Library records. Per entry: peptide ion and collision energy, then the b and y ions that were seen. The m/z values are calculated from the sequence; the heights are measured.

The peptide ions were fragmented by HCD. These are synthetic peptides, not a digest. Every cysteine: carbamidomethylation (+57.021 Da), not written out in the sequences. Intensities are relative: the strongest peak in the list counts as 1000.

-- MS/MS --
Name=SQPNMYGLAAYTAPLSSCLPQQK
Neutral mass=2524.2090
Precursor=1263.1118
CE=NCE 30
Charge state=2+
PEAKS
1804.926 = 31 <y17>
1563.784 = 206 <y14>
1492.746 = 226 <y13>
1329.683 = 291 <y12>
1228.635 = 247 <y11>
1157.598 = 700 <y10>
1033.477 = 80 <b10>
962.440 = 73 <b9>
947.461 = 169 <y8>
891.403 = 67 <b8>
860.429 = 145 <y7>
778.319 = 36 <b7>
773.397 = 102 <y6>
721.297 = 31 <b6>
613.367 = 83 <y5>
558.234 = 72 <b5>
500.283 = 1000 <y4>
427.194 = 29 <b4>
275.171 = 30 <y2>
216.098 = 103 <b2>

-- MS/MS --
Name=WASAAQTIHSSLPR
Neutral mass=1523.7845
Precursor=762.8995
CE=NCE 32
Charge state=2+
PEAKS
1338.712 = 132 <y13>
1267.675 = 554 <y12>
1253.627 = 47 <b12>
1180.643 = 223 <y11>
1140.543 = 19 <b11>
1109.606 = 570 <y10>
1053.511 = 18 <b10>
1038.569 = 664 <y9>
966.479 = 80 <b9>
910.510 = 696 <y8>
829.420 = 16 <b8>
809.463 = 436 <y7>
716.336 = 42 <b7>
696.379 = 1000 <y6>
669.860 = 355 <y13^2>
634.341 = 724 <y12^2>
615.289 = 55 <b6>
590.825 = 176 <y11^2>
559.320 = 612 <y5>
555.307 = 219 <y10^2>
519.788 = 81 <y9^2>
487.230 = 116 <b5>
472.288 = 182 <y4>
455.759 = 41 <y8^2>
416.193 = 99 <b4>
385.256 = 100 <y3>
345.156 = 322 <b3>
272.172 = 460 <y2>
258.124 = 470 <b2>
175.119 = 149 <y1>

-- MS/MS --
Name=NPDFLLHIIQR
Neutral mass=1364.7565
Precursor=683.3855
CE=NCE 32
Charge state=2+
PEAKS
1251.721 = 8 <y10>
1191.652 = 7 <b10>
1154.668 = 139 <y9>
1063.594 = 14 <b9>
1039.641 = 361 <y8>
950.509 = 34 <b8>
892.573 = 344 <y7>
837.425 = 55 <b7>
779.489 = 636 <y6>
700.366 = 56 <b6>
666.405 = 1000 <y5>
626.364 = 476 <y10^2>
587.282 = 135 <b5>
577.838 = 144 <y9^2>
529.346 = 437 <y4>
520.324 = 266 <y8^2>
474.198 = 277 <b4>
446.790 = 61 <y7^2>
416.262 = 373 <y3>
390.248 = 100 <y6^2>
333.706 = 148 <y5^2>
327.130 = 195 <b3>
303.178 = 197 <y2>
212.103 = 509 <b2>
175.119 = 267 <y1>

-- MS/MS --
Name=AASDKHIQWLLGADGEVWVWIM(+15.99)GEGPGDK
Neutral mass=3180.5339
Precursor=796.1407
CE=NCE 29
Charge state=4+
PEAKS
1390.646 = 137 <y12>
1204.567 = 135 <y11>
1150.600 = 126 <b10>
1105.498 = 715 <y10>
1039.029 = 406 <b19^2>
989.495 = 488 <b18^2>
919.419 = 504 <y9>
896.455 = 1000 <b17^2>
851.437 = 130 <b8>
846.921 = 771 <b16^2>
806.335 = 553 <y8>
782.399 = 260 <b15^2>
753.889 = 135 <b14^2>
723.378 = 126 <b7>
696.375 = 195 <b13^2>
695.827 = 86 <y12^2>
659.299 = 510 <y7>
632.346 = 232 <b11^2>
575.804 = 84 <b10^2>
553.253 = 224 <y10^2>
473.235 = 321 <y5>
460.213 = 83 <y9^2>
416.214 = 154 <y4>
147.113 = 159 <y1>

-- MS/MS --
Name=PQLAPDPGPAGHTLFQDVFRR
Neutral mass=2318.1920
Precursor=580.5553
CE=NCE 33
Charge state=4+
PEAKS
991.006 = 19 <y18^2>
955.487 = 63 <y17^2>
906.961 = 52 <y16^2>
849.447 = 706 <y15^2>
800.921 = 404 <y14^2>
776.394 = 116 <b8>
772.410 = 538 <y13^2>
723.884 = 206 <y12^2>
688.365 = 336 <y11^2>
661.006 = 109 <y18^3>
659.854 = 120 <y10^2>
637.327 = 119 <y17^3>
622.320 = 309 <b6>
604.976 = 24 <y16^3>
591.325 = 112 <y9^2>
577.357 = 76 <y4>
566.634 = 1000 <y15^3>
540.801 = 41 <y8^2>
534.283 = 200 <y14^3>
515.276 = 515 <y13^3>
484.259 = 26 <y7^2>
482.925 = 18 <y12^3>
459.246 = 52 <y11^3>
440.239 = 26 <y10^3>
410.240 = 302 <b4>
339.203 = 271 <b3>
323.175 = 31 <y7^3>
289.182 = 89 <y4^2>
226.119 = 475 <b2>
175.119 = 85 <y1>

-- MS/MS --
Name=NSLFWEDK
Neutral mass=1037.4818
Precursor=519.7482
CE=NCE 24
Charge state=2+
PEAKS
924.446 = 97 <y7>
837.414 = 160 <y6>
724.330 = 1000 <y5>
577.262 = 212 <y4>
462.235 = 40 <b4>
419.211 = 29 <y6^2>
391.182 = 59 <y3>
315.166 = 329 <b3>
262.140 = 88 <y2>
202.082 = 203 <b2>
147.113 = 51 <y1>

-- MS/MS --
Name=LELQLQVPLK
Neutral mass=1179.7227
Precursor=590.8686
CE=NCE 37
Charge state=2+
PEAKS
938.603 = 100 <y8>
825.519 = 78 <y7>
697.461 = 284 <y6>
584.377 = 83 <y5>
456.318 = 182 <y4>
357.250 = 1000 <y3>
356.218 = 56 <b3>
260.197 = 193 <y2>
243.134 = 660 <b2>
147.113 = 560 <y1>

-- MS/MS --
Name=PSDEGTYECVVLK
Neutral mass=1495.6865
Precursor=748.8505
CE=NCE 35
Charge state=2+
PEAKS
1399.641 = 500 <y12>
1312.609 = 306 <y11>
1197.582 = 226 <y10>
1138.436 = 132 <b10>
1068.539 = 363 <y9>
1039.367 = 116 <b9>
1011.518 = 108 <y8>
910.470 = 417 <y7>
879.337 = 121 <b8>
747.407 = 364 <y6>
618.364 = 292 <y5>
599.295 = 150 <y10^2>
587.231 = 103 <b6>
458.334 = 158 <y4>
429.162 = 375 <b4>
359.265 = 413 <y3>
300.119 = 833 <b3>
260.197 = 691 <y2>
185.092 = 813 <b2>
147.113 = 1000 <y1>

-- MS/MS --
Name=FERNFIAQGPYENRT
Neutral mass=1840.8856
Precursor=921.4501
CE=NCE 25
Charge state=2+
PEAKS
1452.691 = 403 <b12>
1409.681 = 160 <y12>
1295.638 = 106 <y11>
1148.569 = 149 <y10>
1063.532 = 107 <b9>
1035.485 = 234 <y9>
1006.510 = 217 <b8>
964.448 = 100 <y8>
878.452 = 119 <b7>
861.921 = 549 <b14^2>
847.916 = 109 <y14^2>
836.390 = 264 <y7>
807.415 = 217 <b6>
783.395 = 1000 <y13^2>
547.262 = 93 <b4>
519.252 = 61 <y4>
433.219 = 165 <b3>
390.210 = 705 <y3>